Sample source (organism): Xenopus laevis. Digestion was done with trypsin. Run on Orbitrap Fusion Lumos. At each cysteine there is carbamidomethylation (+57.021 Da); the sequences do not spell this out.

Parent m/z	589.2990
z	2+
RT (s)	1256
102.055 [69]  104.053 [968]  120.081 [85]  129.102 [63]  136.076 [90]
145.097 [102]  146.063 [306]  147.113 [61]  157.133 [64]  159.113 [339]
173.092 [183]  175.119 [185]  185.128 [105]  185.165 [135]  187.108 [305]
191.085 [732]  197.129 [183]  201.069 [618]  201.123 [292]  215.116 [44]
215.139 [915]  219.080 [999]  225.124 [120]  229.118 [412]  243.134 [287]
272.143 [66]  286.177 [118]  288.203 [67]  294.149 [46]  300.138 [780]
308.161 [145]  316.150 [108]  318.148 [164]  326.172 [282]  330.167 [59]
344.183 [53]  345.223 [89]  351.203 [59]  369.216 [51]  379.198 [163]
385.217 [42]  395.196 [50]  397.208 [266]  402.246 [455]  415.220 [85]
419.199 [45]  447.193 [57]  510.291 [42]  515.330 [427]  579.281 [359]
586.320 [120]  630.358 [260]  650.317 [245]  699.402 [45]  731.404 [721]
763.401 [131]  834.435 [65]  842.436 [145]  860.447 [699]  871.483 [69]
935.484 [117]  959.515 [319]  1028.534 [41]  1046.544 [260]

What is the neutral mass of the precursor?
It is 1176.583 Da, since (m/z − 1.00728) × 2 gives that value.

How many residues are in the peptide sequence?
Number of residues: 11.

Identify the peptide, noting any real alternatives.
{"MSVETDIGGLR": "99%"}

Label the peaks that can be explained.
y1 at 175.119 | y2 at 288.203 | y3 at 345.223 | y4 at 402.246 | y5 at 515.330 | y6 at 630.358 | y7 at 731.404 | y8 at 860.447 | y9 at 959.515 | y10 at 1046.544 | b2 at 219.080 | b3 at 318.148 | b4 at 447.193 | y4-NH3 at 385.217 | y8-H2O at 842.436 | y10-H2O at 1028.534 | b2-H2O at 201.069 | b3-H2O at 300.138 | a2 at 191.085 | a4 at 419.199 | SV-CO internal at 159.113 | SV internal at 187.108 | VE-CO internal at 201.123 | VE internal at 229.118 | SVE internal at 316.150 | VET internal at 330.167 | immonium E at 102.055 | immonium M at 104.053
Apparently also in the isolation window: EITALAPSTM[Oxidation]K [z=2] - y1 at 147.113 | b2 at 243.134 | y2 at 294.149 | b3 at 344.183 | y3 at 395.196 | b4 at 415.220 | y5 at 579.281 | y6 at 650.317 | y7 at 763.401 | y8 at 834.435 | y9 at 935.484